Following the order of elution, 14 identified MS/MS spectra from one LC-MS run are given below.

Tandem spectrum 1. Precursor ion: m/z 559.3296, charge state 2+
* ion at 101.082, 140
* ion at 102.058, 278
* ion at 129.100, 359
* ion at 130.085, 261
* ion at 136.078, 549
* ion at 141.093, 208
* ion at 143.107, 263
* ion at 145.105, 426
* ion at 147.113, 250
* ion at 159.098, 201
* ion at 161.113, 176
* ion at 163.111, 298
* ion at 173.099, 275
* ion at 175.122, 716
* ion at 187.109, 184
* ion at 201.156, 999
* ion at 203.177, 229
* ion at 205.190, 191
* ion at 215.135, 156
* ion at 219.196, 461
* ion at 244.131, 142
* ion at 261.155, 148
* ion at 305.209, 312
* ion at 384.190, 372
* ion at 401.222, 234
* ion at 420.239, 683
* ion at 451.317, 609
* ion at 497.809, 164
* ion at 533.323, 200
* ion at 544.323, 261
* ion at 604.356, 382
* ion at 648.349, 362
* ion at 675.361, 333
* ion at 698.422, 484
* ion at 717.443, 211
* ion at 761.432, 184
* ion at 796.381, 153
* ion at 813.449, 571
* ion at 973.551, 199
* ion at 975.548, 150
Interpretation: [iTRAQ8plex]-DIAIPER [90%]
Error: +0.1 ppm
Matched intensity: 26%
Observed mass: 1116.645 Da
Stretches of unproven order: P5-E6
Explained peaks:
y1 175.122
y3-NH3 384.190
y3 401.222
b1 420.239
b2 533.323
b3 604.356
y6 698.422
b4 717.443

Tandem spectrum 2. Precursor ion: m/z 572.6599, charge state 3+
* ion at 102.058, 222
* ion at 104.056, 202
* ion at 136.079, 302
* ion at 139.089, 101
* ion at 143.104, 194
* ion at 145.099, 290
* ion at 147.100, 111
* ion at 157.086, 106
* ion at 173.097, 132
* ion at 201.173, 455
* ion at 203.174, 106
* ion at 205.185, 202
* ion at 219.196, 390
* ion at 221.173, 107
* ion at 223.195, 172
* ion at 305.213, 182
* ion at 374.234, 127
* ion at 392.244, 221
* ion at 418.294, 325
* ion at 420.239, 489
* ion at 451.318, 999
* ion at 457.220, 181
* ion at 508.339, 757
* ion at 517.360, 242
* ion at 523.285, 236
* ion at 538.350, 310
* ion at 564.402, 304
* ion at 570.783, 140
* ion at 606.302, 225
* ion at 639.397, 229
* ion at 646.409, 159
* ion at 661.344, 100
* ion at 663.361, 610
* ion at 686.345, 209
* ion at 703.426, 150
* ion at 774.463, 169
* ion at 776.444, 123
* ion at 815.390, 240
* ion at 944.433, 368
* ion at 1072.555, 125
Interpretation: [iTRAQ8plex]-SVGDLSSSDLK[iTRAQ8plex] [99%]
Error: +0.9 ppm
Matched intensity: 24%
Observed mass: 1714.958 Da
Stretches of unproven order: V2-D4, S6-D9
Explained peaks:
tag ion 305.213
b1 392.244
y1 451.318
y2 564.402
b4 663.361
b5 776.444
Probably co-isolated: [iTRAQ8plex]-SMYEEMTSK[iTRAQ8plex] [z=3] - b2 523.285, y2 538.350, y3 639.397, b3 686.345, b4 815.390, b5 944.433

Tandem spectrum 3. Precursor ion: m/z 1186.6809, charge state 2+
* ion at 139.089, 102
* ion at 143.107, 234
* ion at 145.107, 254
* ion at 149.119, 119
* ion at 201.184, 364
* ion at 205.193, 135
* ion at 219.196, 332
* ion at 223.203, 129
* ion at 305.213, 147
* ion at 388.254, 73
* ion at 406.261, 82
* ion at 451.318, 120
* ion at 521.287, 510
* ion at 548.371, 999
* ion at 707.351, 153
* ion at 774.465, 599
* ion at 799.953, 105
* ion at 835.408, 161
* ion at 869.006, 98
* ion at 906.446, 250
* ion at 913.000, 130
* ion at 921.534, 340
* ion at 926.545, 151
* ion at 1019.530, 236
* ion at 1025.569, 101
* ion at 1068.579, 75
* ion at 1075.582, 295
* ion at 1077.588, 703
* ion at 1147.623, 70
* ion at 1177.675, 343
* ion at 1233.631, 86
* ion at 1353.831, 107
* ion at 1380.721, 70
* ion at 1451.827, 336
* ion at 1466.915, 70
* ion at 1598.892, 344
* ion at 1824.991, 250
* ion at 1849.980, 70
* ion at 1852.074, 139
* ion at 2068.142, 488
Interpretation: [iTRAQ8plex]-TDGEQALK[iTRAQ8plex]FPEPK[iTRAQ8plex] [99%]
Error: -1.8 ppm
Matched intensity: 59%
Observed mass: 2371.347 Da
Stretches of unproven order: G3-E4, P10-E11
Explained peaks:
tag ion 305.213
b1 406.261
y1 451.318
b2 521.287
y2 548.371
b4 707.351
y4 774.465
b9^2 799.953
b5 835.408
b6 906.446
b11^2 913.000
y5 921.534
y11^2 926.545
b7 1019.530
parent-H2O^2 1177.675
y6 1353.831
b8 1451.827
y7 1466.915
b9 1598.892
b11 1824.991
y11 1852.074

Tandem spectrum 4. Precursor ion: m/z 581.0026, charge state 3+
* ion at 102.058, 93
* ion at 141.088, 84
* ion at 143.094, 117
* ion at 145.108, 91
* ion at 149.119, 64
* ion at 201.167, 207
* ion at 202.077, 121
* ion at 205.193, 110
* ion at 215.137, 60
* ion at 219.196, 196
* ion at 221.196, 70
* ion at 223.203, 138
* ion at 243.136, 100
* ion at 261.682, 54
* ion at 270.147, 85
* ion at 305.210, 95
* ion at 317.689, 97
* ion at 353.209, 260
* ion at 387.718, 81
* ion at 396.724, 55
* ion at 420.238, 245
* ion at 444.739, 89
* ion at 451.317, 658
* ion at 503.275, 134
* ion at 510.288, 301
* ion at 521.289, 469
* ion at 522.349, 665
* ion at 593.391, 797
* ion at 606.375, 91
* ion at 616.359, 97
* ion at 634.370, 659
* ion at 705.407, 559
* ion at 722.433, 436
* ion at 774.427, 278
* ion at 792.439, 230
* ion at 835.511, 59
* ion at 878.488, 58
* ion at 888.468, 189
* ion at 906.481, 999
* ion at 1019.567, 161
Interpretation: [iTRAQ8plex]-DTIASNLEAAK[iTRAQ8plex] [99%]
Error: -1.1 ppm
Matched intensity: 81%
Observed mass: 1739.986 Da
Stretches of unproven order: none
Explained peaks:
TI internal 215.137
y2^2 261.682
tag ion 305.210
y4-NH3^2 353.209
b1 420.238
y1 451.317
b2-H2O 503.275
y7-NH3^2 510.288
b2 521.289
y2 522.349
y3 593.391
a3 606.375
b3-H2O 616.359
b3 634.370
b4 705.407
y4 722.433
b5-H2O 774.427
b5 792.439
y5 835.511
a6 878.488
b6-H2O 888.468
b6 906.481
b7 1019.567

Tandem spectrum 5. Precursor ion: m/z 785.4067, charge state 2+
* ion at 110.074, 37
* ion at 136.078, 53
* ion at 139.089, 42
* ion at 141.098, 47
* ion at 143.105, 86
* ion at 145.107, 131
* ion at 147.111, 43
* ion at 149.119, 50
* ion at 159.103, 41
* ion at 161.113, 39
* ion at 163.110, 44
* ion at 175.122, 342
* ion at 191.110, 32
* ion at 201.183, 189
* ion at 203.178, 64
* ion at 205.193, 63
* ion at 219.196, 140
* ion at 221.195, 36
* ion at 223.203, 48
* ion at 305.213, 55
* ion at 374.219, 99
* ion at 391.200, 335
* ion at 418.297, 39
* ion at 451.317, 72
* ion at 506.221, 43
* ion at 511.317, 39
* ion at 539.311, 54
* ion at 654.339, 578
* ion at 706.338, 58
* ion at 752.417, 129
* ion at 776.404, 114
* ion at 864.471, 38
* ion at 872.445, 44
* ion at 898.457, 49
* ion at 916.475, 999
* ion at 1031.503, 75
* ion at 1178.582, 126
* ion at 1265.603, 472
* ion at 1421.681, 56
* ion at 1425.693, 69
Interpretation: [iTRAQ8plex]-SFDPITVDTDR [99%]
Error: -0.0 ppm
Matched intensity: 57%
Observed mass: 1568.799 Da
Stretches of unproven order: P4-I5, T6-V7, T9-D10
Explained peaks:
y1 175.122
tag ion 305.213
y3 391.200
y4 506.221
a2 511.317
b2 539.311
b3 654.339
y6 706.338
parent-H2O^2 776.404
b5 864.471
y8-H2O 898.457
y8 916.475
y9 1031.503
y10 1178.582

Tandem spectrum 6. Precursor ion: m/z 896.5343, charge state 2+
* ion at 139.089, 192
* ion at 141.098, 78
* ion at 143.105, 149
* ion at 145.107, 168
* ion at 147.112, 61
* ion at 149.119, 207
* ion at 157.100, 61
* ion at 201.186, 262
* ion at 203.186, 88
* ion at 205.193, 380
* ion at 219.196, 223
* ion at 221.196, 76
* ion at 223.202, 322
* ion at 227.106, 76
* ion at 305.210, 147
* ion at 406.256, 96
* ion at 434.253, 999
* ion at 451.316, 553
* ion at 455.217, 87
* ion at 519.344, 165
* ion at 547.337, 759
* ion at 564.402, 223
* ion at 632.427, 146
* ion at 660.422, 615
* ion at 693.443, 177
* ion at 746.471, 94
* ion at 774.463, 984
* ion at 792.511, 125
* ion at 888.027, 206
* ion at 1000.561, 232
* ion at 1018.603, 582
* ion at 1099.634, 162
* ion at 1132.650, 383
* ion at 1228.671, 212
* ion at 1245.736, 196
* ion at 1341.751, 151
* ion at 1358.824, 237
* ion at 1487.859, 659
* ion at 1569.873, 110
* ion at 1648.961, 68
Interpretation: [iTRAQ8plex]-ELINPEVEIK[iTRAQ8plex] [99%]
Error: -3.5 ppm
Matched intensity: 69%
Observed mass: 1791.054 Da
Stretches of unproven order: P5-E6
Explained peaks:
tag ion 305.210
a1 406.256
b1 434.253
y1 451.316
a2 519.344
b2 547.337
y2 564.402
a3 632.427
b3 660.422
y3 693.443
a4 746.471
b4 774.463
y4 792.511
parent-NH3^2 888.027
b6 1000.561
y6 1018.603
b7 1099.634
y7 1132.650
b8 1228.671
y8 1245.736
b9 1341.751
y9 1358.824

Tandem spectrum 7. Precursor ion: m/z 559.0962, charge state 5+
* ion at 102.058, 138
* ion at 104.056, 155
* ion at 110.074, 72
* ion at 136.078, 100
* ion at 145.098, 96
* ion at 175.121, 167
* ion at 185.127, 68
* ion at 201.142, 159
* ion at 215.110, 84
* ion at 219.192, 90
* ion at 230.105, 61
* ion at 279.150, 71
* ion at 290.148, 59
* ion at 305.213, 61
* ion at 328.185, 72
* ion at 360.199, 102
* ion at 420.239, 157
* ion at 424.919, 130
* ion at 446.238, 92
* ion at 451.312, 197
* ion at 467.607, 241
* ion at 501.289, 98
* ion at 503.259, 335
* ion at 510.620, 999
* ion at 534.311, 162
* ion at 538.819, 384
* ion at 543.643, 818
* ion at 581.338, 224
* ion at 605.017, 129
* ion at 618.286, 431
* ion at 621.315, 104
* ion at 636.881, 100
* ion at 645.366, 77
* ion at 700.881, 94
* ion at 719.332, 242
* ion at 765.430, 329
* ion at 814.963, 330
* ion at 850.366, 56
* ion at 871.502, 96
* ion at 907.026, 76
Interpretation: [iTRAQ8plex]-DHSK[iTRAQ8plex]PVQEVIAEMTDGGVDR [99%]
Error: +0.5 ppm
Matched intensity: 79%
Observed mass: 2790.445 Da
Stretches of unproven order: S3-K4, P5-V6, G17-V18
Explained peaks:
imm(M) 104.056
imm(H) 110.074
y1 175.121
IA internal 185.127
y4-NH3^2 215.110
b2^2 279.150
y2 290.148
tag ion 305.213
b1 420.239
b6^3 424.919
y4 446.238
b7^3 467.607
y5 503.259
b8^3 510.620
b4^2 538.819
b9^3 543.643
b10^3 581.338
b11^3 605.017
y6 618.286
b6^2 636.881
y7 719.332
b8^2 765.430
b9^2 814.963
y8 850.366
b10^2 871.502
b11^2 907.026

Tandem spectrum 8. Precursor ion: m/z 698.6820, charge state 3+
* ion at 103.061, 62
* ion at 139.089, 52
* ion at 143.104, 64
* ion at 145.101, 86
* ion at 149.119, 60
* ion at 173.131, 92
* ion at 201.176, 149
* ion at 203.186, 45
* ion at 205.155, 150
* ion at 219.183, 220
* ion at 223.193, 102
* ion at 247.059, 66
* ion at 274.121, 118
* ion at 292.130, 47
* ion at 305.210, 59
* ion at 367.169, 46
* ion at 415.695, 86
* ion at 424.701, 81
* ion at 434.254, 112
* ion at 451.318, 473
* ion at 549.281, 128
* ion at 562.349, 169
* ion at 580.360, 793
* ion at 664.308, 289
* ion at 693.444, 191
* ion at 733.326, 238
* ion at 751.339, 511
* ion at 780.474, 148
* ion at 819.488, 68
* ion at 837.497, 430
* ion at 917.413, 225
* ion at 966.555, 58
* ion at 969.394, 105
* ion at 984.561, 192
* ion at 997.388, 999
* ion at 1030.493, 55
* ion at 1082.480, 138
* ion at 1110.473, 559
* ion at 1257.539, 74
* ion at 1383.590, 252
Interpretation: [iTRAQ8plex]-EDDSPC[Methylthio]IFGSIEK[iTRAQ8plex] [99%]
Error: -1.4 ppm
Matched intensity: 77%
Observed mass: 2093.024 Da
Stretches of unproven order: P5-C6
Explained peaks:
FGS internal 292.130
tag ion 305.210
b1 434.254
y1 451.318
b2 549.281
y2-H2O 562.349
y2 580.360
b3 664.308
y3 693.444
b4-H2O 733.326
b4 751.339
y4 780.474
y5-H2O 819.488
y5 837.497
y6-H2O 966.555
a6 969.394
y6 984.561
b6 997.388
a7 1082.480
b7 1110.473
b8 1257.539
b10-H2O 1383.590

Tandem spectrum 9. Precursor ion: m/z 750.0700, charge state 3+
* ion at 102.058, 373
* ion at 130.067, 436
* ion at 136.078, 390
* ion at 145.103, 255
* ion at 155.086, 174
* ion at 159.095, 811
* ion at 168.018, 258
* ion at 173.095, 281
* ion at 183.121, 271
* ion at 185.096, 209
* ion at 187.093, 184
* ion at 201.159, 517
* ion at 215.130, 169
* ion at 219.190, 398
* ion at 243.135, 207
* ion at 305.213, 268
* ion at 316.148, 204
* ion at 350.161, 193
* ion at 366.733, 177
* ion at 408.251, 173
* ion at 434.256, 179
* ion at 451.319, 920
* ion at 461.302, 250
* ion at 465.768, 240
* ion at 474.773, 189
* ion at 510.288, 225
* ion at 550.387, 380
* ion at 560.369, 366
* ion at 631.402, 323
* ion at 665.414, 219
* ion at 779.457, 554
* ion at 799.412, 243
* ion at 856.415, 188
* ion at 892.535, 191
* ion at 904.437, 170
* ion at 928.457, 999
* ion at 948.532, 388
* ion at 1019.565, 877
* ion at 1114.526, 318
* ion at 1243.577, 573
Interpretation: [iTRAQ8plex]-ETTYEWELLNDVK[iTRAQ8plex] [99%]
Error: -0.1 ppm
Matched intensity: 36%
Observed mass: 2247.188 Da
Stretches of unproven order: T2-Y4, W6-E7
Explained peaks:
imm(Y) 136.078
tag ion 305.213
b1 434.256
y1 451.319
y2 550.387
y3 665.414
y4 779.457
b4 799.412
y5 892.535
b5 928.457
b7 1243.577

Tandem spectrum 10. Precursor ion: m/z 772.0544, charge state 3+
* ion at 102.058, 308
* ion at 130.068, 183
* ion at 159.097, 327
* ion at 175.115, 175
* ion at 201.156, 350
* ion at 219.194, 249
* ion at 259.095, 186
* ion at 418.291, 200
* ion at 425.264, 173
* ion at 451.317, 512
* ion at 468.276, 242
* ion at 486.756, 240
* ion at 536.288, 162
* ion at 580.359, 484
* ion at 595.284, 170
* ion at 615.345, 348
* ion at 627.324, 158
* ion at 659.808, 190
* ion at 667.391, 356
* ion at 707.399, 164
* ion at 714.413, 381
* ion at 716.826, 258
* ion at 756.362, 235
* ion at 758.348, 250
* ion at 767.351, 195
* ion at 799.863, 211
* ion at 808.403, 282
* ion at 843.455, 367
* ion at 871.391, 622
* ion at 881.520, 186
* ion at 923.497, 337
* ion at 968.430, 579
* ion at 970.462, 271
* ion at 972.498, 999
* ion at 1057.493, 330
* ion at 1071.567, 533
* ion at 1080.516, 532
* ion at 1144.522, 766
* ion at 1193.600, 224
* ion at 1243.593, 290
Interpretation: [iTRAQ8plex]-YFVEEVVSSVDESDLHR [99%]
Error: -0.8 ppm
Matched intensity: 44%
Observed mass: 2313.141 Da
Stretches of unproven order: S13-D14, L15-R17
Explained peaks:
y3 425.264
b1 468.276
b2 615.345
y5 627.324
b3 714.413
y6 756.362
b4 843.455
y7 871.391
y8 970.462
b5 972.498
y9 1057.493
b6 1071.567
y10 1144.522
y11 1243.593

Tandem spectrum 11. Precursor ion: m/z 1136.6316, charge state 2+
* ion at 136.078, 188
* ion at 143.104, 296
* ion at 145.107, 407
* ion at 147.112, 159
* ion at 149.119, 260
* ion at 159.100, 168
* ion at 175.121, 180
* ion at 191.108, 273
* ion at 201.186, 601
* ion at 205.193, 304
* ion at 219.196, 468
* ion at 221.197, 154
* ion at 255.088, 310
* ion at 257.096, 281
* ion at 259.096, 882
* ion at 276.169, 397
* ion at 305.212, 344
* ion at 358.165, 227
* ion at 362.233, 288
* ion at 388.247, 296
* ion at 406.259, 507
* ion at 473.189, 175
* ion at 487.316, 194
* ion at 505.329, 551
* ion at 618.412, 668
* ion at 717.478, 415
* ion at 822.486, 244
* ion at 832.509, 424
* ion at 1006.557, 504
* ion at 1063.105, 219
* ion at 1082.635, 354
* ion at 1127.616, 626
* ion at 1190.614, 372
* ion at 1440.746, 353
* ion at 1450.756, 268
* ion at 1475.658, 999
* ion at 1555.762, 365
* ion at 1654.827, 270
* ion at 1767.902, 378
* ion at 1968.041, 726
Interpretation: [iTRAQ8plex]-TVLVDNEDFLK[iTRAQ8plex]ELE [99%]
Error: +1.2 ppm
Matched intensity: 47%
Observed mass: 2271.249 Da
Stretches of unproven order: N6-D8, F9-L10, K11-E12
Explained peaks:
tag ion 305.212
b1 406.259
b2-H2O 487.316
b2 505.329
b3 618.412
b4 717.478
y4 822.486
b5 832.509
b12^2 1006.557
b13^2 1063.105
y6 1082.635
parent-H2O^2 1127.616
b8 1190.614
y9 1440.746
b10 1450.756
y10 1555.762
y11 1654.827
y12 1767.902

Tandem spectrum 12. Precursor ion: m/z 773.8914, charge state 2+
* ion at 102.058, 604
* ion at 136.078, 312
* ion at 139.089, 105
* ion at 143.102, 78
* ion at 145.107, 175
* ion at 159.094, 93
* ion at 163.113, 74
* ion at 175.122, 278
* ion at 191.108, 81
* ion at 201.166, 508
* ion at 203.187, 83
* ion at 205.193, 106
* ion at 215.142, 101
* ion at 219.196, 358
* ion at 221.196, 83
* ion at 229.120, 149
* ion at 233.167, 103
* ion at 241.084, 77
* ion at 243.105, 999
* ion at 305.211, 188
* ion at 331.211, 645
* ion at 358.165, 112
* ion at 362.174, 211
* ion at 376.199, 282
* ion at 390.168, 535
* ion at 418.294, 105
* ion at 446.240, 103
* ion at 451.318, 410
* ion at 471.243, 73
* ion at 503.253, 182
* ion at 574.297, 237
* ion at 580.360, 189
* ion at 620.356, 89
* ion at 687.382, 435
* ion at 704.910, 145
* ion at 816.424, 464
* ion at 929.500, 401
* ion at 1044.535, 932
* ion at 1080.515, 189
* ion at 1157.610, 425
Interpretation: [Acetyl]-AEFLDLEIQDGVR [99%]
Error: +0.5 ppm
Matched intensity: 48%
Observed mass: 1545.768 Da
Stretches of unproven order: A1-F3, G11-V12
Explained peaks:
y1 175.122
LD internal 229.120
y3 331.211
DLE internal 358.165
a3 362.174
b3 390.168
y4 446.240
b4 503.253
y5 574.297
y6 687.382
y7 816.424
y8 929.500
y9 1044.535
y10 1157.610

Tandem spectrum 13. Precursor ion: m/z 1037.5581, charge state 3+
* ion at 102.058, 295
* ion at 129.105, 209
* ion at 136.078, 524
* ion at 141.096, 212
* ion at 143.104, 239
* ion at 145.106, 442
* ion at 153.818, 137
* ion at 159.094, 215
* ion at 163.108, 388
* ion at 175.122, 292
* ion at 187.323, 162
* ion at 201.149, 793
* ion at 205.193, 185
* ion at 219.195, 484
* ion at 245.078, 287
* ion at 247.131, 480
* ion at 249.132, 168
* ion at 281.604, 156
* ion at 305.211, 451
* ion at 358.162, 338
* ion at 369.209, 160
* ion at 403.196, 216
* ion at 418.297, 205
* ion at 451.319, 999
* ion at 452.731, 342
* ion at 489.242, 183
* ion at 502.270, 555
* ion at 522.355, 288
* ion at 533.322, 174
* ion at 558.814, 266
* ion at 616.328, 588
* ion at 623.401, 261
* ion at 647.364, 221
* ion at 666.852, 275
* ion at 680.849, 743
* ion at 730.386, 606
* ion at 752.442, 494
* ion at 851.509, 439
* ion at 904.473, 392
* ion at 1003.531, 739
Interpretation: [iTRAQ8plex]-NLDQEVLDEVIVVSSDEAVETAK[iTRAQ8plex] [90%]
Error: +1.1 ppm
Matched intensity: 32%
Observed mass: 3109.652 Da
Stretches of unproven order: N1-D3, Q4-E5, L7-A18
Explained peaks:
tag ion 305.211
LDE internal 358.162
y1 451.319
y2 522.355
y3 623.401
b3 647.364
y4 752.442
y5 851.509
b5 904.473
b6 1003.531

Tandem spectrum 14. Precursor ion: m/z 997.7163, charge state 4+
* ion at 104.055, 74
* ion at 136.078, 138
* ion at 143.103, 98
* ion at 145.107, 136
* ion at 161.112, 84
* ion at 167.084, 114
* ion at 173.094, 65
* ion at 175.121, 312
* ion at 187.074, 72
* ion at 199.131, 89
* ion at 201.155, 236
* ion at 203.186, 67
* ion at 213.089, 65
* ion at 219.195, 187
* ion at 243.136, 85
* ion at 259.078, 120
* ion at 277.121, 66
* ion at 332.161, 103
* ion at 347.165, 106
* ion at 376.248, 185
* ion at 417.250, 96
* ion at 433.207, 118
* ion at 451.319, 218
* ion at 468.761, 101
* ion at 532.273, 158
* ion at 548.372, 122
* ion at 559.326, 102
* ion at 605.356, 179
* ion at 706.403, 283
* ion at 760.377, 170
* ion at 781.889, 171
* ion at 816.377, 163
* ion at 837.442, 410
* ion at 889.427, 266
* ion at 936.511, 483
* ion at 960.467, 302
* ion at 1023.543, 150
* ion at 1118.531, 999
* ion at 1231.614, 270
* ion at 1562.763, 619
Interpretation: [iTRAQ8plex]-ATGATMVSTFADM[Oxidation]EGEETFEPSFLGTAEEVVEER [90%]
Error: +3.2 ppm
Matched intensity: 67%
Observed mass: 3986.836 Da
Stretches of unproven order: T2-A4, T9-E20, P21-F23, G25-T26, E29-V30
Explained peaks:
imm(M) 104.055
y1 175.121
TMV internal 332.161
b1 376.248
y3 433.207
y4 532.273
b4 605.356
b5 706.403
y6 760.377
y14^2 781.889
b6 837.442
y7 889.427
b7 936.511
y8 960.467
b8 1023.543
y10 1118.531
y11 1231.614
y14 1562.763

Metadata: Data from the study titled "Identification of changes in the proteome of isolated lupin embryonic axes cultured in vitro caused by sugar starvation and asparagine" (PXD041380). The study's record names Lupinus albus and Lupinus mutabilis. Conditions of this sample: material: embryonic axes; time: 96 h in vitro culture; medium: Heller medium. The proteins underwent trypsin digestion. These spectra were measured on Q Exactive.